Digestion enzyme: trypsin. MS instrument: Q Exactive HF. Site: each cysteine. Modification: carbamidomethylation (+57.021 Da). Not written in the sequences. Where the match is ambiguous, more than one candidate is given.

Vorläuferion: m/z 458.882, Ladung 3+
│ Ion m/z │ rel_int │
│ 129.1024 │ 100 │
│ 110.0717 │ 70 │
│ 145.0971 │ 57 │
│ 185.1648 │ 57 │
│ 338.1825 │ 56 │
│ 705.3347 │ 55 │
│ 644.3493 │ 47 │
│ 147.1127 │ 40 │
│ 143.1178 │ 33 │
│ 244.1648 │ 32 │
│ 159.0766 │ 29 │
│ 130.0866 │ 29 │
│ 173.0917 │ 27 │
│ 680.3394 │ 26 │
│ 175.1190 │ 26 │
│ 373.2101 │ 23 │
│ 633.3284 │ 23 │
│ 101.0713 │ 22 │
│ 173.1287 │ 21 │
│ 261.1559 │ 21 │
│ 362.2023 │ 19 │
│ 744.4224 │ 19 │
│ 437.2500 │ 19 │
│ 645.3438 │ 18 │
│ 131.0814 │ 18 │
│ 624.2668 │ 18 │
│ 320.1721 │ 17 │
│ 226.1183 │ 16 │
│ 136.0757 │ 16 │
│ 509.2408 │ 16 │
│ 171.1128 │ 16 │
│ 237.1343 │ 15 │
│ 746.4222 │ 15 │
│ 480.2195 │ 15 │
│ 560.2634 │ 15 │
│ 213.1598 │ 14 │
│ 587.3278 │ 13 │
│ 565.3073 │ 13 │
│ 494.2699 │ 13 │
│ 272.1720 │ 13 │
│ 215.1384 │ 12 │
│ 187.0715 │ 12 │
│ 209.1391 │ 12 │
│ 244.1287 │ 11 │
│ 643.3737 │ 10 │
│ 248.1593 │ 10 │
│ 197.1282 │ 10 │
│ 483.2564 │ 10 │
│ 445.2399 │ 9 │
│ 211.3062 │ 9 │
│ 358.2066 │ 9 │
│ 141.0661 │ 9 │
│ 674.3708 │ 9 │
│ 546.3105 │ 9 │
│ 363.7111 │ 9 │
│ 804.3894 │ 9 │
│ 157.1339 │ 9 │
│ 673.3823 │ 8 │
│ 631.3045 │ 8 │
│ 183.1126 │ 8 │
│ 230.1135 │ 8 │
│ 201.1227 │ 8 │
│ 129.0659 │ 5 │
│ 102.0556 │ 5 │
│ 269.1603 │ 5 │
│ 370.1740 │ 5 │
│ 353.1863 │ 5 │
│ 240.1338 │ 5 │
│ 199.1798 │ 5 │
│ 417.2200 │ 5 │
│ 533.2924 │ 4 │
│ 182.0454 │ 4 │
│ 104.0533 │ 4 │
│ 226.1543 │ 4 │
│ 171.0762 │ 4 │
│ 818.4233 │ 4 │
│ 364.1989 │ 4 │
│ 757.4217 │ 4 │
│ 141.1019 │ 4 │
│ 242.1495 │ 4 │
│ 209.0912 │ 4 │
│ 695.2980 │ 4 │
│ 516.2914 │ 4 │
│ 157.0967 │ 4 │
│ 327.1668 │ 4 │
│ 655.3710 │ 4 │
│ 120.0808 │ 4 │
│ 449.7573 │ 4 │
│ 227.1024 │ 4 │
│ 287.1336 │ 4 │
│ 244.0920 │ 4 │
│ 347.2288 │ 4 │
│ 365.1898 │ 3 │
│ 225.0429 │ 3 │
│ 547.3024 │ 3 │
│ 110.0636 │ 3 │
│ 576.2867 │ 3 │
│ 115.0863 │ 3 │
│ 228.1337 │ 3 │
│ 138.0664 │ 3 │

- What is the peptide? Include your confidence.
  SLHVGADADM[Oxidation]TNK, 99%

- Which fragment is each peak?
  104.05 is immonium M, 110.07 is immonium H, 129.10 is y1-H2O, 130.09 is y1-NH3, 131.08 is y2 2+, 147.11 is y1, 173.09 is y3-NH3 2+, 173.13 is a2, 183.11 is b2-H2O, 201.12 is b2, 228.13 is VGA internal, 244.09 is GAD internal, 244.13 is y2-NH3, 261.16 is y2, 320.17 is b3-H2O, 338.18 is b3, 362.20 is y3, 365.19 is HVGA internal, 437.25 is b4, 445.24 is y4-CH4SO, 494.27 is b5, 509.24 is y4, 547.30 is b6-H2O, 560.26 is y5-CH4SO, 565.31 is b6, 624.27 is y5, 631.30 is y6-CH4SO, 680.34 is b7, 695.30 is y6